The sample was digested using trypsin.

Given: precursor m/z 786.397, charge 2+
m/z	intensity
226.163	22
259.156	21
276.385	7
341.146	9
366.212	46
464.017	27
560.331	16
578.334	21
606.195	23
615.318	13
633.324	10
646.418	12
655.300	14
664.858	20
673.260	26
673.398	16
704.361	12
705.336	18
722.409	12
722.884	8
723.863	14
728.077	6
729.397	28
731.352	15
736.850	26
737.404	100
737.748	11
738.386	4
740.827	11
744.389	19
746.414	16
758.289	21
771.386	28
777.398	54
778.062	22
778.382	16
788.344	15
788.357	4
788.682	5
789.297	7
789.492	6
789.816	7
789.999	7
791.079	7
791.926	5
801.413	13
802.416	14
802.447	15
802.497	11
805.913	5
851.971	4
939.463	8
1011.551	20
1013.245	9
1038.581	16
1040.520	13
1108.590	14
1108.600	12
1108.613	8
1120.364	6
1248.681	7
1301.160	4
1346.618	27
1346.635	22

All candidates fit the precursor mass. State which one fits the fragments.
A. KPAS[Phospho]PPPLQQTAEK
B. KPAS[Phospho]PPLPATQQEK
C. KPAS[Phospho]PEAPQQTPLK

Best fit: B
Totals of matched b and y ions: 4 for A, 9 for B and 3 for C.

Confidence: confident, 99%
Ions assigned: parent-H3PO4++ (737.404) | parent-H2O++ (777.398) | b4-H3PO4 (366.212) | b7 (771.386) | y12 (1346.635) | y9 (1011.551) | b7-H3PO4 (673.398) | y7 (801.413) | y5-H2O (615.318) | b10 (1040.520) | y10 (1108.600) | y6 (704.361) | y5 (633.324) | b9 (939.463) | y12-H3PO4 (1248.681)